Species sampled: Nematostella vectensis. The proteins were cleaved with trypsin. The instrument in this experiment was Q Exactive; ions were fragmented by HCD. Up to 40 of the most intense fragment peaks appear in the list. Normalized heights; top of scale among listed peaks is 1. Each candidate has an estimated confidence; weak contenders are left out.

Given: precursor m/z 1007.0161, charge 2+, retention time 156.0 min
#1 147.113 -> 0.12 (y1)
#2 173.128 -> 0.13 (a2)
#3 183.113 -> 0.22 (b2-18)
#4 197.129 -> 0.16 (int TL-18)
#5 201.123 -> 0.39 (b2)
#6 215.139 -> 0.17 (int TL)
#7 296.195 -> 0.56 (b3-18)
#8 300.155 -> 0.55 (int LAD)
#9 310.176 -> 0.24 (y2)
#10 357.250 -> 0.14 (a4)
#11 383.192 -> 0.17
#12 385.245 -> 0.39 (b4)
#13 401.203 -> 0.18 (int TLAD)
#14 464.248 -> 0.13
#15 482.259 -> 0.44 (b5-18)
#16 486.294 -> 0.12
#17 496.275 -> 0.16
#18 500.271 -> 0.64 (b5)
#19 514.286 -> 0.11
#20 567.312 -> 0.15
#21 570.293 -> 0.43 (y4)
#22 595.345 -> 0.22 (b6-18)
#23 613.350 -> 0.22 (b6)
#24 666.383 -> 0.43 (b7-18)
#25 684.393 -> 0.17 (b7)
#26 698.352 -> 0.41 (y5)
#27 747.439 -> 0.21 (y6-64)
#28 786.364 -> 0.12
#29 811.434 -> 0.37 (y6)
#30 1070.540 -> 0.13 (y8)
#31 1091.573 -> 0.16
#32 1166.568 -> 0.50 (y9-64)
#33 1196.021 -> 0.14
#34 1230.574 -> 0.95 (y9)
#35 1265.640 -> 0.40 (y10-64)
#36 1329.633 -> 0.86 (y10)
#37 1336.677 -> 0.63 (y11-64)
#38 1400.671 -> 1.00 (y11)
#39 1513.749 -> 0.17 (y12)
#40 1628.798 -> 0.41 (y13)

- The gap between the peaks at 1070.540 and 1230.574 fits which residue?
  Subtraction gives 160.034, which matches the residue mass of cysteine (C) with carbamidomethylation (160.031).

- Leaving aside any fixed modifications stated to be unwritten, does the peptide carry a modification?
  Yes, it carries carbamidomethylation on C9, carbamidomethylation on C10 and oxidation on M14.

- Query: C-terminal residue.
  K, lysine.

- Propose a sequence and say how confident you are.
  VTLADIAVC(cam)C(cam)VLQM(ox)LYK 99%

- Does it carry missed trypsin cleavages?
  No site was missed.

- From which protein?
  Elongation factor 1-gamma (NEMVEDRAFT_v1g178546, A7RIW1), residues 153 to 169.